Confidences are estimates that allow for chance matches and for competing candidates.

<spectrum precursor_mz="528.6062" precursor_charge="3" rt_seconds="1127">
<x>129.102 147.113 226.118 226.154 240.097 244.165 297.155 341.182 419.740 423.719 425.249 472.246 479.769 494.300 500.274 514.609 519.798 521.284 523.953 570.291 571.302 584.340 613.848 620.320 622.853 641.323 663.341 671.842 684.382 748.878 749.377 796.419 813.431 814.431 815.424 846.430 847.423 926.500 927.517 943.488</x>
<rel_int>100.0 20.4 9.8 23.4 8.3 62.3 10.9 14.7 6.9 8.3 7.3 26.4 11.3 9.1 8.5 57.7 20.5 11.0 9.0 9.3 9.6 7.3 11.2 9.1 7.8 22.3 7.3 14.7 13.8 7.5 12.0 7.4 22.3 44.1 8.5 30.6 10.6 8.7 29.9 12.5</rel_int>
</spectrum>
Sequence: TDKPGAAPPSTEERK (0.90)
Calculated mass: 1582.7951 Da
Error: +1.1 ppm
Share of listed intensity explained: 39%
Bonds covered: 6 of 14
Neutral mass: 1582.797 Da
Order not shown by the fragments: T1-K3, P4-A6, S10-R14
Matched peaks: 147.11: y1 | 749.38: y6 | 846.43: y7 | 423.72: y7 2+ | 943.49: y8 | 472.25: y8 2+ | 620.32: y12 2+ | 570.29: b6 | 641.32: b7 | 129.10: y1-H2O | 226.12: int. PGA | 297.16: int. PGAA | 341.18: int. DKP

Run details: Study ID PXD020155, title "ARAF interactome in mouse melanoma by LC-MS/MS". The sample is from Mus musculus. Conditions of this sample: strain: NRAS-mutated mouse melanoma cells; material: cultured melanoma cells; medium: HAM F-12 with 10% fetal bovine serum; extract: anti-ARAF immunoprecipitation, on-bead tryptic digest. Protein digestion was performed with trypsin. Spectra were acquired by HCD fragmentation; the instrument was Q Exactive HF-X.